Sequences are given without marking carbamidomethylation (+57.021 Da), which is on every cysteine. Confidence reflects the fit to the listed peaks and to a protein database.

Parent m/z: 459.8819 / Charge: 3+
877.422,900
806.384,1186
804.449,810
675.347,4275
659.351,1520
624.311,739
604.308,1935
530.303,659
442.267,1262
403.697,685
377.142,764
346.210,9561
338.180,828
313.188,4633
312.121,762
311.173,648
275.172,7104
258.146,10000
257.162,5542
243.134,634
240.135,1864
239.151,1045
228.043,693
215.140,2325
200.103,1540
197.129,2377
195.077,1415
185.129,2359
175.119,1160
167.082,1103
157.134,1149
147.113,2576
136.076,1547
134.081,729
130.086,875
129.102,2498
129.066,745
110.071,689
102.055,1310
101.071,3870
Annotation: 102.055 is a_1, 129.102 is y_1-H2O, 130.086 is y_1-NH3, 147.113 is y_1, 215.140 is a_2, 243.134 is b_2, 338.180 is y_6++, 403.697 is y_7++, 604.308 is y_5, 675.347 is y_6, 806.384 is y_7, 877.422 is y_8
Sequence: ELEEAMAGERDK
Reliability: 99%
Formula: C55H92N16O23S | Calculated monoisotopic mass: 1376.6242 Da | Mass error: -0.2 ppm | Intensity explained: 23% | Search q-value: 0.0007 | Organism: Homo sapiens | Residues whose order the peaks leave open: E1-L2, G8-D11

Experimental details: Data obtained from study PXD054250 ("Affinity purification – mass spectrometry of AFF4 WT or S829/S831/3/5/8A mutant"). The sample was sourced from Homo sapiens. Conditions of this sample: strain: HEK293T; material: cells; treatment: insulin; dose: 100 nM; time: 30 min; extract: anti-FLAG immunoprecipitation. Peptides were produced with trypsin as the protease. Measured on Orbitrap Fusion Lumos. Where isotope peaks gave a fragment's charge, it was converted to its singly charged m/z.